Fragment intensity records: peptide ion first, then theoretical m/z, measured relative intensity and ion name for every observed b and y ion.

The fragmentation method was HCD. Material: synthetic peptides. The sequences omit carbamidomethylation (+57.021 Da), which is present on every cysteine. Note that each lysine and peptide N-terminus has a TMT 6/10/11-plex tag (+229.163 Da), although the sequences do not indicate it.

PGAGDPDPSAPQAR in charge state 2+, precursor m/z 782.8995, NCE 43
175.119 <12> [y1] 246.156 <2> [y2]
384.244 <7> [b2] 471.267 <8> [y4]
512.303 <4> [b4] 542.305 <3> [y5]
627.330 <36> [b5] 629.337 <1> [y6]
726.389 <100> [y7] 839.410 <17> [b7]
938.469 <10> [y9]

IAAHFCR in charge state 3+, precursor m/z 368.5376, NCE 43
175.119 <47> [y1] 310.142 <7> [y4++]
311.697 <1> [b4++] 335.150 <21> [y2]
343.254 <80> [b1] 414.291 <100> [b2]
482.218 <38> [y3] 485.328 <31> [b3]
619.277 <4> [y4] 622.387 <1> [b4]
690.314 <2> [y5] 761.351 <3> [y6]

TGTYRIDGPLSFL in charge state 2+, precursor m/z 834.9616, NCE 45
132.102 <10> [y1] 279.170 <19> [y2]
331.218 <36> [b1] 388.239 <27> [b2]
489.287 <100> [b3] 518.785 <100> [b7++]
547.296 <10> [b8++] 576.339 <3> [y5]
595.822 <10> [b9++] 652.350 <55> [b4]
808.451 <15> [b5] 921.536 <4> [b6]
1036.562 <16> [b7] 1338.705 <5> [y12]

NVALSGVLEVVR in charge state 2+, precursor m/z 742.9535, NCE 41
175.119 <78> [y1] 274.187 <11> [y2]
344.213 <100> [b1] 373.256 <34> [y3]
443.282 <50> [b2] 502.298 <7> [y4]
514.319 <62> [b3] 615.382 <6> [y5]
627.403 <29> [b4] 714.435 <20> [b5]
771.456 <78> [b6] 858.504 <27> [y8]
870.525 <51> [b7] 971.588 <20> [y9]
983.609 <15> [b8] 1042.625 <38> [y10]
1112.651 <18> [b9] 1141.694 <18> [y11]
1211.720 <2> [b10]

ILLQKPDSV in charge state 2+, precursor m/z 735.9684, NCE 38
205.118 <1> [y2] 343.254 <62> [b1]
417.198 <6> [y4] 456.338 <44> [b2]
527.873 <46> [b5++] 569.422 <30> [b3]
633.913 <100> [b7++] 677.429 <9> [b8++]
697.481 <24> [b4] 774.456 <18> [y5]
902.514 <11> [y6] 1015.599 <13> [y7]
1054.739 <2> [b5] 1128.683 <17> [y8]

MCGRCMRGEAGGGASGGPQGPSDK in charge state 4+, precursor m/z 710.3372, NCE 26
338.197 <41> [y4++] 366.708 <26> [y5++]
376.276 <10> [y1] 479.264 <26> [y7++]
491.303 <8> [y2] 507.775 <6> [y8++]
536.285 <3> [y9++] 578.335 <14> [y3]
627.943 <27> [b17+++] 660.294 <7> [b18+++]
675.387 <57> [y4] 702.328 <4> [y20+++]
702.980 <74> [b19+++] 721.987 <100> [b20+++]
732.409 <42> [y5] 783.349 <8> [b22+++]
821.691 <7> [b23+++] 840.873 <3> [b14++]
860.468 <4> [y6] 884.389 <5> [b15++]
894.395 <3> [b5] 912.900 <15> [b16++]
941.411 <64> [b17++] 1053.966 <42> [b19++]
1082.477 <36> [b20++]

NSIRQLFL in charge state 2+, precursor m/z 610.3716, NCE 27
132.102 <5> [y1] 279.170 <46> [y2]
344.213 <19> [b1] 350.719 <20> [b4++]
414.748 <26> [b5++] 431.245 <13> [b2]
471.290 <36> [b6++] 544.329 <16> [b3]
544.824 <100> [b7++] 676.414 <5> [y5]
700.430 <8> [b4] 876.530 <10> [y7]
941.573 <7> [b6]

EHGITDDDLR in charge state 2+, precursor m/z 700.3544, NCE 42
175.119 <30> [y1] 288.203 <100> [y2]
359.213 <22> [b1] 403.230 <12> [y3]
441.730 <2> [b6++] 496.272 <12> [b2]
499.243 <2> [b7++] 518.257 <9> [y4]
553.293 <19> [b3] 556.757 <3> [b8++]
633.284 <1> [y5] 666.377 <8> [b4]
734.332 <2> [y6] 767.425 <1> [b5]
847.416 <2> [y7] 882.452 <5> [b6]
904.437 <6> [y8] 997.479 <5> [b7]
1041.496 <6> [y9] 1112.506 <8> [b8]

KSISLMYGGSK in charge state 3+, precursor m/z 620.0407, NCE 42
294.218 <7> [b1++] 337.734 <25> [b2++]
376.276 <30> [y1] 394.276 <30> [b3++]
437.792 <100> [b4++] 463.308 <10> [y2]
494.334 <45> [b5++] 520.329 <16> [y3]
559.854 <15> [b6++] 577.351 <51> [y4]
587.428 <6> [b1] 641.386 <2> [b7++]
669.896 <2> [b8++] 674.460 <5> [b2]
698.407 <1> [b9++] 740.414 <25> [y5]
787.544 <4> [b3] 871.455 <10> [y6]
874.576 <9> [b4] 984.539 <3> [y7]
987.660 <5> [b5] 1071.571 <4> [y8]
1118.701 <3> [b6] 1271.687 <1> [y10]

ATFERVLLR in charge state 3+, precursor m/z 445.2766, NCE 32
175.119 <86> [y1] 250.681 <2> [y4++]
288.203 <22> [y2] 301.207 <15> [b1]
328.732 <59> [y5++] 393.253 <4> [y6++]
401.287 <65> [y3] 402.255 <60> [b2]
417.737 <64> [b5++] 466.787 <16> [y7++]
467.271 <35> [b6++] 500.355 <82> [y4]
517.311 <20> [y8++] 523.813 <100> [b7++]
549.323 <79> [b3] 580.355 <90> [b8++]
656.457 <3> [y5] 678.366 <50> [b4]
1046.620 <2> [b7]

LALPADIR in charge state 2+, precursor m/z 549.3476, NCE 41
175.119 <37> [y1] 288.203 <100> [y2]
343.254 <24> [b1] 403.230 <2> [y3]
414.291 <47> [b2] 527.375 <36> [b3]
571.320 <7> [y5] 684.404 <2> [y6]
695.465 <3> [b5] 755.441 <8> [y7]
810.492 <20> [b6]

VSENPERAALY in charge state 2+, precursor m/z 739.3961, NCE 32
182.081 <11> [y1] 295.165 <14> [y2]
329.239 <45> [b1] 416.271 <14> [b2]
521.280 <43> [b7++] 545.313 <41> [b3]
556.799 <11> [b8++] 592.317 <46> [b9++]
593.341 <41> [y5] 648.859 <54> [b10++]
659.356 <100> [b4] 722.383 <6> [y6]
819.436 <43> [y7] 885.452 <32> [b6]
933.479 <38> [y8] 1062.521 <13> [y9]
1149.553 <94> [y10] 1183.627 <6> [b9]